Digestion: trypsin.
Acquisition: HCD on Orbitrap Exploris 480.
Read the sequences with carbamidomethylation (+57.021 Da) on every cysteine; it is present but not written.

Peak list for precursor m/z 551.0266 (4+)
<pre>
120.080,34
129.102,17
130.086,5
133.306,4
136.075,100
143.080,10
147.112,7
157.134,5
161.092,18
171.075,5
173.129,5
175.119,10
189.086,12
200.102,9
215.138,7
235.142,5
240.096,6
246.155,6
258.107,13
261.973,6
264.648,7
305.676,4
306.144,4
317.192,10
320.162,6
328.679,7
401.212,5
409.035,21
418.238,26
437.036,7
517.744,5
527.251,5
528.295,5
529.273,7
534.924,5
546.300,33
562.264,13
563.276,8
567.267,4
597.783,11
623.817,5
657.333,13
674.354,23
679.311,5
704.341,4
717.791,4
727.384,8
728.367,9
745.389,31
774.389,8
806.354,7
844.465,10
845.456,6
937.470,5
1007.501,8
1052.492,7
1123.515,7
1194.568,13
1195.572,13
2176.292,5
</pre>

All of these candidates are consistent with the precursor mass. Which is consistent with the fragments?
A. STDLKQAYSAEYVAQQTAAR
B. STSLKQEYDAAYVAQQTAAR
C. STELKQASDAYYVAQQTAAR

Selected: B, STSLKQEYDAAYVAQQTAAR. The matched b and y ions number 12 for A, 17 for B and 12 for C.

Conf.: 0.99
Interpreted peaks: 136.075 imm Y | 546.300 y5 | 745.389 y7 | 418.238 y4 | 674.354 y6 | 161.092 a2 | 657.333 y6-NH3 | 562.264 b10(2+) | 1195.572 b11 13C | 258.107 b3-H2O | 1194.568 b11 | 189.086 b2 | 597.783 b11(2+) | 844.465 y8 | 175.119 y1 | 143.080 int AA | 317.192 y3 | 200.102 int AQ | 728.367 y7-NH3 | 727.384 y7-H2O | 774.389 b7 | 1123.515 b10 | 529.273 y5-NH3 | 328.679 y6-H2O(2+) | 1052.492 b9 | 264.648 y5-H2O(2+) | 246.155 y2 | 528.295 y5-H2O | 517.744 b9-H2O(2+) | 937.470 b8 | 623.817 y12-H2O(2+) | 679.311 b12(2+) | 401.212 y4-NH3 | 171.075 b2-H2O | 306.144 int AAY